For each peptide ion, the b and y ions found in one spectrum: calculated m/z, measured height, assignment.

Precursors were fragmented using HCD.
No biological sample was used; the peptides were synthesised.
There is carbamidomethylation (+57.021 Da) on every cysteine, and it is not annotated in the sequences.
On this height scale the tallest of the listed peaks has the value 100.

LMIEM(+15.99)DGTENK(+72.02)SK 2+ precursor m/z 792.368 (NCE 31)
147.1128	10	y1
234.1448	18	y2
245.1318	100	b2
358.2159	10	b3
389.7007	1	y6++
434.2609	11	y3
475.7249	1	y8++
487.2585	7	b4
548.3038	21	y4
549.2426	10	y9++
613.7639	3	y10++
670.3059	2	y11++
675.7994	1	b11++
677.3464	14	y5
719.3154	1	b12++
735.8262	1	y12++
778.3941	11	y6
835.4156	33	y7
950.4425	28	y8
1097.4779	20	y9
1226.5205	30	y10
1339.6046	9	y11
1437.6237	1	b12
1470.6450	1	y12

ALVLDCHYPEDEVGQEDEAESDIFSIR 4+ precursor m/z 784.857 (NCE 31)
175.1190	60	y1
185.1284	71	b2
261.6554	3	y4++
284.1969	39	b3
288.2030	100	y2
318.1974	8	y5++
375.2350	37	y3
397.2809	5	b4
419.2269	4	y7++
522.3035	65	y4
599.7817	12	b10++
635.3875	34	y5
657.2952	10	b11++
672.3385	2	b6
721.8165	15	b12++
750.4145	30	y6
769.8521	2	y13++
809.3975	16	b7
837.4465	39	y7
863.8907	4	b15++
928.4120	7	b16++
966.4891	32	y8
972.4608	13	b8
985.9255	3	b17++
1037.5262	32	y9
1069.5135	5	b9
1166.5688	2	y10
1198.5562	3	b10
1251.5161	2	b22++
1281.5957	4	y11
1313.5830	1	b11
1410.6383	2	y12
1442.6256	7	b12
1541.6941	14	b13
1726.7742	2	b15

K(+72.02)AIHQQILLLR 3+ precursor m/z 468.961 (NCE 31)
175.1190	70	y1
193.1259	1	b3++
257.6892	4	y4++
261.6554	10	b4++
272.1605	30	b2
288.2030	29	y2
314.2312	2	y5++
325.6847	21	b5++
385.2445	19	b3
389.7140	47	b6++
401.2871	66	y3
442.2898	1	y7++
446.2560	9	b7++
502.7980	11	b8++
510.8193	51	y8++
514.3712	100	y4
522.3035	25	b4
559.3400	3	b9++
567.3613	12	y9++
602.8799	15	y10++
627.4552	42	y5
650.3621	41	b5
755.5138	26	y6
778.4206	41	b6
883.5724	31	y7
891.5047	5	b7
1004.5887	3	b8

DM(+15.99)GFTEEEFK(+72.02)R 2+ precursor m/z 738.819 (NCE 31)
175.1190	60	y1
263.0696	80	b2
320.0911	65	b3
375.2350	12	y2
455.2193	1	y6++
467.1595	6	b4
505.7431	2	y7++
522.3035	28	y3
568.2072	5	b5
607.7880	2	y9++
651.3461	31	y4
651.7634	1	b10++
780.3887	43	y5
826.2924	1	b7
909.4312	49	y6
955.3350	1	b8
1010.4789	100	y7
1102.4033	2	b9
1157.5474	23	y8
1214.5688	79	y9

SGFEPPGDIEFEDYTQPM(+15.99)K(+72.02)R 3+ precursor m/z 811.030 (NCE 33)
145.0608	3	b2
175.1190	22	y1
292.1292	33	b3
310.1653	26	y4++
375.2350	6	y2
421.1718	16	b4
522.2704	6	y3
619.3232	100	y4
747.3818	27	y5
787.3257	6	b8
848.4294	27	y6
900.4098	14	b9
1005.9593	23	y16++
1011.4928	11	y7
1029.4524	14	b10
1126.5198	14	y8
1176.5208	7	b11
1255.5624	6	y9

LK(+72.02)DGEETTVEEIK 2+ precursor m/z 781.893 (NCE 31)
147.1128	20	y1
260.1969	15	y2
314.2074	63	b2
389.2395	12	y3
423.1980	5	b7++
429.2344	27	b3
486.2558	1	b4
518.2820	22	y4
587.7773	1	b10++
615.2985	4	b5
617.3505	8	y5
718.3981	16	y6
725.3514	16	y12++
819.4458	15	y7
845.3887	1	b7
948.4884	14	y8
1077.5310	17	y9
1134.5525	34	y10
1249.5795	100	y11
1303.5900	4	b11
1449.6956	4	y12

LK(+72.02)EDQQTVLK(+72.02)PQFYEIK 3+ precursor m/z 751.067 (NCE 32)
147.1128	41	y1
260.1969	18	y2
314.2074	65	b2
343.6714	5	b5++
389.2395	14	y3
407.7007	5	b6++
414.2185	7	y6++
443.2500	18	b3
458.2245	13	b7++
462.7449	20	y7++
552.3028	13	y4
558.2770	8	b4
562.8030	5	y8++
564.3008	4	b9++
619.3450	3	y9++
686.3356	21	b5
699.3712	8	y5
719.4030	5	y11++
814.3941	15	b6
827.4298	4	y6
915.4418	12	b7
924.4825	100	y7
969.4964	1	y15++
996.5016	10	b15++
1014.5102	11	b8
1053.0437	2	b16++
1124.5986	15	y8
1127.5942	10	b9
1237.6827	30	y9
1437.7988	1	y11

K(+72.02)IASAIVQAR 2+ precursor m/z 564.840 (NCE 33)
175.1190	10	y1
246.1561	2	y2
272.1605	1	b5++
314.2074	13	b2
374.2146	3	y3
385.2445	7	b3
442.2660	1	b8++
473.2831	6	y4
543.3137	1	b5
586.3671	8	y5
657.4042	9	y6
744.4363	26	y7
815.4734	100	y8
928.5574	14	y9

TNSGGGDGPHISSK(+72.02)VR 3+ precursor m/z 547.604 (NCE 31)
175.1190	23	y1
216.0979	49	b2
274.1874	5	y2
303.1299	9	b3
449.7589	13	y7++
474.3035	4	y3
498.2853	9	y8++
526.7960	33	y9++
561.3355	9	y4
584.2549	3	b13++
584.3094	7	y10++
589.2213	1	b7
612.8202	19	y11++
641.3309	43	y12++
648.3675	42	y5
669.8417	56	y13++
713.3577	100	y14++
761.4516	16	y6
770.3792	8	y15++
880.3544	2	b10
898.5105	4	y7
995.5632	5	y8